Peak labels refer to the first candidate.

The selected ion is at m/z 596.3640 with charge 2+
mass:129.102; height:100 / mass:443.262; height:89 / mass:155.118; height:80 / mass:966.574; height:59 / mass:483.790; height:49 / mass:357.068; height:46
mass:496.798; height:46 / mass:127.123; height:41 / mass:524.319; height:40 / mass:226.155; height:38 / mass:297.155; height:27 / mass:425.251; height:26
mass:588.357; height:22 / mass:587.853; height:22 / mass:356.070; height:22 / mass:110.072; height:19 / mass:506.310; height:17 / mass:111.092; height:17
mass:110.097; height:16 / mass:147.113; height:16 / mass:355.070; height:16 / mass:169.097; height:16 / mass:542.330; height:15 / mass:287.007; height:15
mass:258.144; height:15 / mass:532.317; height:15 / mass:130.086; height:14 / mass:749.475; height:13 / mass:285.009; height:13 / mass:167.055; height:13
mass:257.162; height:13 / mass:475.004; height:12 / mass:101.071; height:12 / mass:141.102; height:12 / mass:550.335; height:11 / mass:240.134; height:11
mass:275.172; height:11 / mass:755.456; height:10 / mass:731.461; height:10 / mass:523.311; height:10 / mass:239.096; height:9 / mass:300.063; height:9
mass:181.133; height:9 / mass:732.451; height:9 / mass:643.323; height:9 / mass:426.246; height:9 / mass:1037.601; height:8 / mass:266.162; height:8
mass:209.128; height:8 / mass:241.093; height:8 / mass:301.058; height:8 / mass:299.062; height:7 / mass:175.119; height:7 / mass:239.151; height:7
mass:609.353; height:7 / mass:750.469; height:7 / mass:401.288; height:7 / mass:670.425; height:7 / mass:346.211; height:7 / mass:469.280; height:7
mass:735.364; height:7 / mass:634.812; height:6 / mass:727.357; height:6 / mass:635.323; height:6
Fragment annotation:
immonium Q 101.071
a1+ 127.123
y1-H2O+ 129.102
y1-NH3+ 130.086
int AP-CO 141.102
y1+ 147.113
b1+ 155.118
int AP 169.097
b2-NH3+ 209.128
b2+ 226.155
int APA 240.134
y2-H2O+ 257.162
y2-NH3+ 258.144
y2+ 275.172
int PAQ 297.155
y3+ 346.211
y4-H2O+ 425.251
y4+ 443.262
y9++ 483.790
b10++ 523.311
int PAQKV 524.319
y5+ 542.330
precursor-NH3++ 587.853
precursor-NH3++ iso1 588.357
y6+ 670.425
b7-H2O+ 731.461
y9+ 966.574
y10+ 1037.601
Leading candidate: (+26.02)-KAPAQKVPAQK [leaning]

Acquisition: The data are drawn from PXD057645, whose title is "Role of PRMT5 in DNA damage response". This one is from Homo sapiens. Cleavage enzyme: trypsin. Mass spectrometer Orbitrap Exploris 240, fragmentation HCD.